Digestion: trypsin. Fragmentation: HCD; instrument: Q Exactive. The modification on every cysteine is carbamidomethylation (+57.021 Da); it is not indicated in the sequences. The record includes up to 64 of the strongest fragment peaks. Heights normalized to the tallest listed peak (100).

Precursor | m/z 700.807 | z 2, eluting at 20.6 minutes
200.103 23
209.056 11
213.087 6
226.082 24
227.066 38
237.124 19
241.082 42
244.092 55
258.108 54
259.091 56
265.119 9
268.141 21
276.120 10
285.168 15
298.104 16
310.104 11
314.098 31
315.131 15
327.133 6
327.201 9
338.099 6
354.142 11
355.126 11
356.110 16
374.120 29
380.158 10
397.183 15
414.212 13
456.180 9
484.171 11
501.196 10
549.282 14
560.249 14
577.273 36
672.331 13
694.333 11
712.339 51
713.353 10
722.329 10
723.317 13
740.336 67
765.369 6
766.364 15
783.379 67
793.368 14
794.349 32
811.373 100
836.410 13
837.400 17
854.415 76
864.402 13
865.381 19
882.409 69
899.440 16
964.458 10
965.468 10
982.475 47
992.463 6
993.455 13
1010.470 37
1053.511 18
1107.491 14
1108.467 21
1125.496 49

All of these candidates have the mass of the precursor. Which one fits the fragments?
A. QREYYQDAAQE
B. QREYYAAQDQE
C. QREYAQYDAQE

QREYYAAQDQE, option B.

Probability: 99%
Marked peaks: int(AQ) at 200.10, int(QD) at 244.09, y2-H2O at 258.11, y2-NH3 at 259.09, b2-NH3 at 268.14, y2 at 276.12, b2 at 285.17, int(AQD) at 315.13, int(YY) at 327.13, y3-NH3 at 374.12, b3-NH3 at 397.18, b3 at 414.21, int(EYY) at 456.18, y4-H2O at 501.20, a4 at 549.28, b4-NH3 at 560.25, b4 at 577.27, a5 at 712.34, b5-H2O at 722.33, b5-NH3 at 723.32, b5 at 740.34, a6 at 783.38, b6-H2O at 793.37, b6-NH3 at 794.35, b6 at 811.37, a7 at 854.42, b7-H2O at 864.40, b7-NH3 at 865.38, b7 at 882.41, a8 at 982.48, b8-H2O at 992.46, b8 at 1010.47, b9-H2O at 1107.49, b9-NH3 at 1108.47, b9 at 1125.50